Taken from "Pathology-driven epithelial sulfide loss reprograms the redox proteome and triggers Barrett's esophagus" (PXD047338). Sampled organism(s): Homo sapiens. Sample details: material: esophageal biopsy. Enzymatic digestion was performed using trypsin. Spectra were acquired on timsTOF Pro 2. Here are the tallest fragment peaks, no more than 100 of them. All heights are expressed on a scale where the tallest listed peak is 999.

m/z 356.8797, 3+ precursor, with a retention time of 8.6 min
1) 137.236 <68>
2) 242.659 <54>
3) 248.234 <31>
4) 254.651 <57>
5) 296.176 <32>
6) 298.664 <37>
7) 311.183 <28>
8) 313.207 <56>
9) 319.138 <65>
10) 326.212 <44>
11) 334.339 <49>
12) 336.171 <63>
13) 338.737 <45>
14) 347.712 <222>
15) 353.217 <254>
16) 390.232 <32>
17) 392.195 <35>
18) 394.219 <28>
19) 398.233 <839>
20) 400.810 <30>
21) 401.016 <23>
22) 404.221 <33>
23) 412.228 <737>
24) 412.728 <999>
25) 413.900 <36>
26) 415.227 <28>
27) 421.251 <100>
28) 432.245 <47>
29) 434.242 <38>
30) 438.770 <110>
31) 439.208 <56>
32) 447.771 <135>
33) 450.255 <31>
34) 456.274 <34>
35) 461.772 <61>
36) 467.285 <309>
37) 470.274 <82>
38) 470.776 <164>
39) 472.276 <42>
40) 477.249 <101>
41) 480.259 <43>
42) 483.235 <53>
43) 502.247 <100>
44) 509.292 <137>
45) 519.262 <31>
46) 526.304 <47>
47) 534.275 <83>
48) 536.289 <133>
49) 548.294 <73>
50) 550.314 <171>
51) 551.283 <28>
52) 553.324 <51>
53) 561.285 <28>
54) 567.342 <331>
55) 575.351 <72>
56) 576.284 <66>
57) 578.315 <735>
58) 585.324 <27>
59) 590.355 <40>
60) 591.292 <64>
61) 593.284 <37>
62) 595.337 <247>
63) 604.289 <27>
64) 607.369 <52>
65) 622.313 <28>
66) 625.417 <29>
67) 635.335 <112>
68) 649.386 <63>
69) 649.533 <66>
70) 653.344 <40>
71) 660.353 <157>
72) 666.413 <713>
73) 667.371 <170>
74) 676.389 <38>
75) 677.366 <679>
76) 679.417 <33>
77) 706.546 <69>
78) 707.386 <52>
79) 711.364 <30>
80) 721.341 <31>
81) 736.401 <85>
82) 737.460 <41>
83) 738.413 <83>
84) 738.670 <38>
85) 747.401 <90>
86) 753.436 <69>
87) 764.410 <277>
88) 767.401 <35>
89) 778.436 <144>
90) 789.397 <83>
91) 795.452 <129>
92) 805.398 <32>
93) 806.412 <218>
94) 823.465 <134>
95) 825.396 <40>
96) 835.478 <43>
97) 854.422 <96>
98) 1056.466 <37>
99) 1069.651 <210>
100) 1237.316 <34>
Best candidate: RRGPQVEVK
Probability correct: 95%
Alternative assignments: none found
PTMs: none
Explained intensity: 24%
Bond coverage: 6 of 8
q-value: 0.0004
Protein match: Periplakin (PPL, O60437)
Location: 1221-1229
Taxon: Homo sapiens
Measured neutral mass: 1067.617 Da
What each peak is:
313.207 b2
467.285 b4
595.337 b5
347.712 b6^2
823.465 b7
412.228 b7^2
461.772 b8^2
456.274 y4-18
585.324 y5-17
738.413 y7-18
450.255 b4-17
578.315 b5-17
676.389 b6-18
806.412 b7-17
311.183 int RGP